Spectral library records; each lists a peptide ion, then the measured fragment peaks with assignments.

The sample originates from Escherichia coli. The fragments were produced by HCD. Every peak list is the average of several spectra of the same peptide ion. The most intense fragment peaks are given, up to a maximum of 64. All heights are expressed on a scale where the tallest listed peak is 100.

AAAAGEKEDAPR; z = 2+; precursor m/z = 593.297
peak(115.087, 20) = a2
peak(129.103, 36)
peak(143.082, 77) = b2
peak(169.098, 23) = internal-AP
peak(175.120, 25) = y1
peak(214.119, 81) = b3
peak(240.135, 12)
peak(255.146, 13) = y2-NH3
peak(257.162, 11)
peak(272.172, 18) = y2
peak(285.010, 56)
peak(299.063, 26)
peak(343.209, 83) = y3
peak(355.071, 100)
peak(358.191, 15) = y6++
peak(451.224, 21) = y8++
peak(458.237, 23) = y4
peak(486.742, 42) = y9++
peak(522.261, 51) = y10++
peak(557.780, 24) = y11++
peak(587.280, 38) = y5
peak(715.375, 41) = y6
peak(843.388, 15) = b9
peak(844.415, 17) = y7
peak(901.439, 78) = y8
peak(972.479, 42) = y9
peak(1043.514, 27) = y10
ID confidence: 99%